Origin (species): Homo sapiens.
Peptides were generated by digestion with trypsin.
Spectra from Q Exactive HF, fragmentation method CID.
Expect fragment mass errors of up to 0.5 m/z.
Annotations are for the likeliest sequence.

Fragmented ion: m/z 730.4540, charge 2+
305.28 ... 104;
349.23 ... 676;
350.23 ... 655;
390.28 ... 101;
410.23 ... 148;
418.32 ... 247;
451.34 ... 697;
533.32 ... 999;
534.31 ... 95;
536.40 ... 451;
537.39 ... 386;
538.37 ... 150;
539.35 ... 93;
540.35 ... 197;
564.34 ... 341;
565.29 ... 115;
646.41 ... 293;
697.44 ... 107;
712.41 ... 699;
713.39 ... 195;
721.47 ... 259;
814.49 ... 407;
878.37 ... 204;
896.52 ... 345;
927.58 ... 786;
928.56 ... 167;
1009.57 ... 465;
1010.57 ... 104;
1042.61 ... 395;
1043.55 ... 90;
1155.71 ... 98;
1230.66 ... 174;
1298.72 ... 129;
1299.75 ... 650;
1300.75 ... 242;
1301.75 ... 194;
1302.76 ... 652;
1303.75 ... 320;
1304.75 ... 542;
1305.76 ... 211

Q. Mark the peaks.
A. a1 at 390.28 | b1 at 418.32 | y1 at 451.34 | b2 at 533.32 | b2 M+1 at 534.31 | y2 at 564.34 | y2 M+1 at 565.29 | b3 at 646.41 | precursor-H2O++ at 721.47 | y4 at 814.49 | b5 at 896.52 | y5 at 927.58 | y5 M+1 at 928.56 | b6 at 1009.57 | b6 M+1 at 1010.57 | y6 at 1042.61 | y6 M+1 at 1043.55

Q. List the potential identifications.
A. (tmtpro)-LDLSYIK(tmtpro)
Confidence in the match: probable
Next best: -

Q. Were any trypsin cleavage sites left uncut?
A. No missed sites.

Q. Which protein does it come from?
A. Tyrosine-protein phosphatase non-receptor type 13 (PTPN13, Q12923), residues 738 to 744.

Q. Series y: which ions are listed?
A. y1, y2, y4, y5 and y6.

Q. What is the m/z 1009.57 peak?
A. The signal at m/z 1009.57 is annotated b6: the first 6 residues (LDLSYI), charge 1+.